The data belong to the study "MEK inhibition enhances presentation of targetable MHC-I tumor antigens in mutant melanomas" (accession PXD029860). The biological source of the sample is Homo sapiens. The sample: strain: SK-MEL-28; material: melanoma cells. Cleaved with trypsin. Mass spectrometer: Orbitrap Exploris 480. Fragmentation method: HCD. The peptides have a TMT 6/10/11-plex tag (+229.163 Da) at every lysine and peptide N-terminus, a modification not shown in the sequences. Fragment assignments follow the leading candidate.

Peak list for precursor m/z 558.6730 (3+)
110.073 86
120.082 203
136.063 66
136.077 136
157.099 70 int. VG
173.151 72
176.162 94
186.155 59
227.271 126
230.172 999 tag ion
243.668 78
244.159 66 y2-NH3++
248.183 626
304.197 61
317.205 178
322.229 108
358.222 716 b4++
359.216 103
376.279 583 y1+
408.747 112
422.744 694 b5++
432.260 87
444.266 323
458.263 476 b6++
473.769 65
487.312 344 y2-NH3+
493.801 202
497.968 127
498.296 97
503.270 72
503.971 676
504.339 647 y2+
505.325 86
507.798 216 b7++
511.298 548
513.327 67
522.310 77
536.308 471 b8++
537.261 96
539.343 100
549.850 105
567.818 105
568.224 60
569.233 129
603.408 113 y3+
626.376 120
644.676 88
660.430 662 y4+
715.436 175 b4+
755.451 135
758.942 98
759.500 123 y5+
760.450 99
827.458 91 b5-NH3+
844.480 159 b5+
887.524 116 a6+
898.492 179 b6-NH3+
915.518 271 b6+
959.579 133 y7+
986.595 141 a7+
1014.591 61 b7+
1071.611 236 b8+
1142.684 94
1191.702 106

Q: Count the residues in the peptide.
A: Peptide length = 11 residues.

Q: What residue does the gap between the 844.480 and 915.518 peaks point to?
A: A residue mass of 71.037, that of alanine (A), matches the observed gap of 71.038.

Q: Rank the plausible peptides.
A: RTLDEAVGVQK
Assignment confidence: almost certain, 99%